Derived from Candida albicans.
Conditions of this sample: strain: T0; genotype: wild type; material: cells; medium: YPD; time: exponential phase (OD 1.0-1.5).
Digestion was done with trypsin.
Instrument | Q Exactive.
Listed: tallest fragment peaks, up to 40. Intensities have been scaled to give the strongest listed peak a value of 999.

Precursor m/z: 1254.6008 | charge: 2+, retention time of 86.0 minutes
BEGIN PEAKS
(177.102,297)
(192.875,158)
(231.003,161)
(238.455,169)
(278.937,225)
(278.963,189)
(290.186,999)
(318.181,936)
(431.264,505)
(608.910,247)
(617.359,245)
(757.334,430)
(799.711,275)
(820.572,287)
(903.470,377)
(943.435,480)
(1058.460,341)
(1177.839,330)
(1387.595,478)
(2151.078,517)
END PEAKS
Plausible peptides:
* [+57.0215]-FIIWTQGAFESLDSVYGSDSTK (0.40)
Peak assignments: 757.334 -> y(7), 943.435 -> y(9), 1058.460 -> y(10), 318.181 -> b(2), 431.264 -> b(3), 903.470 -> b(7), 177.102 -> a(1), 290.186 -> a(2)